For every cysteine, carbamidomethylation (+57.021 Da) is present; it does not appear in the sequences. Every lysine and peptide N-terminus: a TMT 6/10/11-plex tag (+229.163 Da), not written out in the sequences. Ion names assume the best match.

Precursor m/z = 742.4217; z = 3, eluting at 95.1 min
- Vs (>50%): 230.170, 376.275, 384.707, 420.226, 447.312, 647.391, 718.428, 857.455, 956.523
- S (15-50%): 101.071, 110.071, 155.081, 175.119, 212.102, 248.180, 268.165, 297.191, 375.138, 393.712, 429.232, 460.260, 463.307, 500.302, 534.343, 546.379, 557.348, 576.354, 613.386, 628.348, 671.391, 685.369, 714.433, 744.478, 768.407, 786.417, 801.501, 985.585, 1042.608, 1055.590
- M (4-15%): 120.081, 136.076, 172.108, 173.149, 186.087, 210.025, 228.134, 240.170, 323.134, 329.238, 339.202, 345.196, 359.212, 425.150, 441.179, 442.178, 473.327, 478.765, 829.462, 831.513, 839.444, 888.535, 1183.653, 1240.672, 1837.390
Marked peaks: 857.455 is b7, 230.170 is tag ion, 376.275 is y1, 718.428 is y5, 956.523 is b8, 447.312 is y2, 647.391 is y4, 576.354 is y3, 155.081 is GP internal, 985.585 is y8, 786.417 is b6, 1055.590 is b9, 768.407 is b6-18, 460.260 is b2, 212.102 is GPG internal, 1042.608 is y9, 628.348 is b4, 268.165 is PGL internal, 685.369 is b5, 101.071 is Q immonium, 339.202 is PGLA internal, 1183.653 is b10, 228.134 is VQ internal, 186.087 is QG internal, 359.212 is b1, 829.462 is a7, 831.513 is y6, 888.535 is y7, 839.444 is b7-18, 1240.672 is b11
Likeliest peptide: ETPAGTAVVQGPGLAAEAK - 99%
PTMs: only the fixed ones | Chemical formula: C92[13C]8H167N23[15N]2O31 | Error: -1.6 ppm | Matched intensity: 62% | Bond coverage: 17 of 18 | From protein: Death-inducer obliterator 1 (Dido1, Q8C9B9) | Protein positions: 1590-1608 | Species: Mus musculus | Order taken from the database: P3-A4

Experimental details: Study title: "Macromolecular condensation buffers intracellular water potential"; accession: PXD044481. The sample was prepared from Mus musculus. Conditions of this sample: material: primary lung fibroblasts; tmt channels: control, hypoosmotic, hyperosmotic, low temperature, high temperature (duplicates) mixed in one run. The proteins had been digested by trypsin. Acquired on Q Exactive with HCD.